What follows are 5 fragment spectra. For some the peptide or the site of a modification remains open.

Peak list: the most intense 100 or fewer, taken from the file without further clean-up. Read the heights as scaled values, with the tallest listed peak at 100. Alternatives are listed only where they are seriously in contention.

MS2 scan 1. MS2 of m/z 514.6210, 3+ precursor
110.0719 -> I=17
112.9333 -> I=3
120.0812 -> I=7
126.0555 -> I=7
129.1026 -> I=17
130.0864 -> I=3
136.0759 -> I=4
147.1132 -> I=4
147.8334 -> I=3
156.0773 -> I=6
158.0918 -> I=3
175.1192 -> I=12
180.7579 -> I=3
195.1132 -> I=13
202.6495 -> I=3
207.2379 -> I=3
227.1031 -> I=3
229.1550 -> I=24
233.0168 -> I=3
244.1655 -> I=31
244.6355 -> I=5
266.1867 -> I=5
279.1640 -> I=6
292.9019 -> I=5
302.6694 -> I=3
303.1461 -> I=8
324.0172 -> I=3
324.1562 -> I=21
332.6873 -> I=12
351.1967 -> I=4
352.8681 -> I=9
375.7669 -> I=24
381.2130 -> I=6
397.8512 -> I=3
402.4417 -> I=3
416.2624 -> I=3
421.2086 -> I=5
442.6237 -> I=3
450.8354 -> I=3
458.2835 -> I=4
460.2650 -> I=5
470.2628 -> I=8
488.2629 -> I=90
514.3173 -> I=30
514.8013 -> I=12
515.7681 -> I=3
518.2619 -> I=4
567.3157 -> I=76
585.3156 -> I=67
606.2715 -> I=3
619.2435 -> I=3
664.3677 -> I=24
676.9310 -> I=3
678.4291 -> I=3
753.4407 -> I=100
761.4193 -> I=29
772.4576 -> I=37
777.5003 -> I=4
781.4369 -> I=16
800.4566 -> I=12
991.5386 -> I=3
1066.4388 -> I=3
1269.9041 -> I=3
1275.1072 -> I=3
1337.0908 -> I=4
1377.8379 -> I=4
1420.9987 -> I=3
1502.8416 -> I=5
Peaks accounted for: 147.1132 y1+ +K | 244.1655 y2+ +P | 470.2628 y4+ +PE | 567.3157 y5+ +P | 664.3677 y6+ +P | 332.6873 y6++ | 761.4193 y7+ +P | 381.2130 y7++ | 488.2629 b4+ | 244.6355 b4++ | 585.3156 b5+ +P | 781.4369 b7+ +PV | 129.1026 y1-H2O+ | 130.0864 y1-NH3+ | 303.1461 b2-NH3+ | 460.2650 a4+ | 753.4407 a7+ | 195.1132 int(PP) | 227.1031 int(PE) | 324.1562 int(PPE) | 421.2086 int(PPPE) | 518.2619 int(PPPPE) | 136.0759 imm Y
Rank 1: YRPAPPVPPPPEPK
Probability correct: 99%
Alternative assignments: none found
Monoisotopic mass: 1540.8402 Da
Intensity explained: 64%
Cleavages seen: 8 of 13
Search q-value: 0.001
Measured neutral mass: 1540.841 Da
Order taken from the database: Y1-A4, P6-V7, P11-E12

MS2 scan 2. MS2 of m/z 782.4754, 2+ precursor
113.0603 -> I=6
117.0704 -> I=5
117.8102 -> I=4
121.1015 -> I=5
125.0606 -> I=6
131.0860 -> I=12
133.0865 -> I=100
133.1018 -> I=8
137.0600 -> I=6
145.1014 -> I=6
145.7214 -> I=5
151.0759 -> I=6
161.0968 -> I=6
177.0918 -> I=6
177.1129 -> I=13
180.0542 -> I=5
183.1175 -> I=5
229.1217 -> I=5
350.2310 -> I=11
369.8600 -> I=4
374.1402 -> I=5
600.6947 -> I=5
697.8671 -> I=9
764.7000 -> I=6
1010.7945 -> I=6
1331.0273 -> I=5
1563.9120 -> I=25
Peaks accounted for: no assignments
Rank 1: no reliable match
Measured neutral mass: 1562.936 Da

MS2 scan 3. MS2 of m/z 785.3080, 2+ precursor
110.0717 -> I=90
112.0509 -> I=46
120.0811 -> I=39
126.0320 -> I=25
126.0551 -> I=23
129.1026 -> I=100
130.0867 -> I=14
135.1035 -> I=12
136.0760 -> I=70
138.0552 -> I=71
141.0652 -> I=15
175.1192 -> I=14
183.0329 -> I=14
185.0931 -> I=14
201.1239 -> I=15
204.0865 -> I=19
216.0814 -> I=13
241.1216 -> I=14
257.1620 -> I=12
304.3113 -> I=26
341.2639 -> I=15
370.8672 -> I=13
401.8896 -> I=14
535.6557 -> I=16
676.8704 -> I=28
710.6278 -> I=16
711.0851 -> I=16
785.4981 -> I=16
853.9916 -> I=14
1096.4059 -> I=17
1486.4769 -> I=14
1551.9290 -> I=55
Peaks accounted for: no assignments
Rank 1: unknown
Measured neutral mass: 1568.601 Da

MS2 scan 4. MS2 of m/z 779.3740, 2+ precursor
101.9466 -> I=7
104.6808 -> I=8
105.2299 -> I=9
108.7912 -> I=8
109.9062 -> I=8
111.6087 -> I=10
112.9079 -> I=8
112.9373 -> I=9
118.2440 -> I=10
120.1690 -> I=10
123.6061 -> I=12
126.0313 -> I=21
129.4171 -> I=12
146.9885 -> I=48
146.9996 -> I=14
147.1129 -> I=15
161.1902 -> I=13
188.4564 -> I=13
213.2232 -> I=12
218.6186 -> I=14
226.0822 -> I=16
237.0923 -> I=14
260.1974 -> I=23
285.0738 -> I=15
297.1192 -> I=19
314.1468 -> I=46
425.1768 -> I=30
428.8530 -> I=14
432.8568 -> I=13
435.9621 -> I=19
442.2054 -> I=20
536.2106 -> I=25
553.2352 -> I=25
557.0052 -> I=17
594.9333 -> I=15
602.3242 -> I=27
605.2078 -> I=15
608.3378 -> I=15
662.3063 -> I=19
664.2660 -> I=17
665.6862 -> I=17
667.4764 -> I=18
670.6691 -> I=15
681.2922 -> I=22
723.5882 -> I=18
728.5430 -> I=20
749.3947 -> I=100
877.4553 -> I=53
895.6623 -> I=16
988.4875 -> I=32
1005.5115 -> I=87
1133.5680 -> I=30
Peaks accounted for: no assignments
Rank 1: unidentified
Measured neutral mass: 1556.733 Da

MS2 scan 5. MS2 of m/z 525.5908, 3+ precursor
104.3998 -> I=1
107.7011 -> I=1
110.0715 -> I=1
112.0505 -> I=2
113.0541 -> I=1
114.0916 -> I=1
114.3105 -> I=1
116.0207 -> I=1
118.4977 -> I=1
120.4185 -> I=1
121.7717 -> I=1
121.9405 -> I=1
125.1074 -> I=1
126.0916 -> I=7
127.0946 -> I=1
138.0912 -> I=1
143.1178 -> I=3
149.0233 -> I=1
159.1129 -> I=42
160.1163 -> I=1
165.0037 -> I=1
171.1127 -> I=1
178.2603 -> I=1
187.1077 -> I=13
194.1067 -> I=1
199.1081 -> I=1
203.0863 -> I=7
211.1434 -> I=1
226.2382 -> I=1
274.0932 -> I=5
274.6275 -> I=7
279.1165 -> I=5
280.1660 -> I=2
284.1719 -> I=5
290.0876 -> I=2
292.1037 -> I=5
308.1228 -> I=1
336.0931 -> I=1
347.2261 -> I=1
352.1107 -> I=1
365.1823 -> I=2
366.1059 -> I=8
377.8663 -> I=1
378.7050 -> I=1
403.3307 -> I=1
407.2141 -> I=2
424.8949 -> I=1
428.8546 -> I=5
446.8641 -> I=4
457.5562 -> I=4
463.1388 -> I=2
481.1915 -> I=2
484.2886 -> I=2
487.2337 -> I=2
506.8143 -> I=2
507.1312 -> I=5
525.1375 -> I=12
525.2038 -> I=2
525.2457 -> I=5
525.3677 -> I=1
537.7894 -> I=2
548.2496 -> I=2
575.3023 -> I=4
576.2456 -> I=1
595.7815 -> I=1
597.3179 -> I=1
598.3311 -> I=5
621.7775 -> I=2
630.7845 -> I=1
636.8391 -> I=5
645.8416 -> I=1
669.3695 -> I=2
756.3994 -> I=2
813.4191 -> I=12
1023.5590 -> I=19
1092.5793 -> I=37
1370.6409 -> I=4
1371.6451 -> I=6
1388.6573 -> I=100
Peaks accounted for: 284.1719 y2+ +HK | 484.2886 y4+ +SL | 598.3311 y5+ +N | 669.3695 y6+ +A | 756.3994 y7+ +S | 378.7050 y7++ | 813.4191 y8+ +G | 407.2141 y8++ | 1023.5590 y10+ +PL | 595.7815 y11++ +S(ph) | 1388.6573 y13+ +PT | 187.1077 b2+ +SV | 1092.5793 y11-H3PO4+ | 597.3179 y12-H3PO4++ | 1370.6409 y13-H2O+ | 645.8416 y13-H3PO4++ | 159.1129 a2+ | 143.1178 int(LG-CO) | 171.1127 int(LG) | 199.1081 int(PT) | 211.1434 int(PL) | 366.1059 int(PTS(ph)) | 576.2456 int(PTS(ph)PL) | 110.0715 imm H | 160.1163 a2+ iso1 | 1371.6451 y13-H2O+ iso1
Rank 1: SVPTS(ph)PLGSANSLHK
Probability correct: 95%
Alternative assignments: none found
Monoisotopic mass: 1573.7501 Da
Intensity explained: 68%
Cleavages seen: 9 of 14
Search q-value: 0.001
Measured neutral mass: 1573.751 Da
Order taken from the database: S1-V2, P3-T4, P6-L7, S12-L13, H14-K15

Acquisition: Derived from Exaiptasia diaphana. Phosphoproteomics of the sea anemone Aiptasia comparing aposymbiotic (symbiont-free) and symbiotic anemones. Sample conditions: material: whole anemones; extract: TiO2 phosphopeptide enrichment after high pH fractionation. Digestion was done with trypsin. The peak lists were processed by MaxQuant, which moves fragments of known charge to their 1+ m/z.